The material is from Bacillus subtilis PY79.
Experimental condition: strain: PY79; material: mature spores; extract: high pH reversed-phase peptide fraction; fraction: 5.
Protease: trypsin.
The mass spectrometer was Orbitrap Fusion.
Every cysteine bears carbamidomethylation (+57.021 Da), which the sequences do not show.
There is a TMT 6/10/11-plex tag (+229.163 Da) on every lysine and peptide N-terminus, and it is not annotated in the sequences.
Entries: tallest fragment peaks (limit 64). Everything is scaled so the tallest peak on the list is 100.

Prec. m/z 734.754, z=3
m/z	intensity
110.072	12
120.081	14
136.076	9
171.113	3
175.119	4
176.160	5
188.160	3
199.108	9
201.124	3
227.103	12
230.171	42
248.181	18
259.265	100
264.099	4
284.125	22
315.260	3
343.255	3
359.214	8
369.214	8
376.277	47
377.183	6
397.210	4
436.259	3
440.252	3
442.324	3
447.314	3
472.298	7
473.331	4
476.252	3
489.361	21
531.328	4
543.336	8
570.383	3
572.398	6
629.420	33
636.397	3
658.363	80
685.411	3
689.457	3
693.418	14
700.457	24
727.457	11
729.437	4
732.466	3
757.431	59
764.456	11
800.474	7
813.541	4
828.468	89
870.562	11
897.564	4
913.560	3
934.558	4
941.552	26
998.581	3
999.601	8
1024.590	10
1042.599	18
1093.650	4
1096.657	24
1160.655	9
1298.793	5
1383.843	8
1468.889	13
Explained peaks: 376.277 -> y_1, 489.361 -> y_2, 636.397 -> y_3, 693.418 -> y_4, 764.456 -> y_5, 934.558 -> y_7, 1160.655 -> y_9, 359.214 -> b_1, 472.298 -> b_2, 543.336 -> b_3, 658.363 -> b_4, 757.431 -> b_5, 828.468 -> b_6, 941.552 -> b_7, 1042.599 -> b_8, 572.398 -> y_3-64, 629.420 -> y_4-64, 700.457 -> y_5-64, 813.541 -> y_6-64, 870.562 -> y_7-64, 999.601 -> y_8-64, 1096.657 -> y_9-64, 1024.590 -> b_8-18, 729.437 -> a_5, 800.474 -> a_6, 913.560 -> a_7, 171.113 -> internal-VA, 199.108 -> internal-TP, 227.103 -> internal-PE, 284.125 -> internal-PEG, 397.210 -> internal-PEGL, 230.171 -> intact tag
ID: ELADVALTPEGLAGM[+15.9949]IK
Confidence: high, 99%
Mods: oxidation on M15
Chemical formula: C92[13C]8H170N20[15N]2O30S
Explained intensity: 69%
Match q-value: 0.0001
Protein: Aspartyl/glutamyl-tRNA(Asn/Gln) amidotransferase subunit B (gatB, O30509)
Protein's organism: Bacillus subtilis
Observed mass: 2201.240 Da
Residues the ladder does not order: P9-E10, G11-L12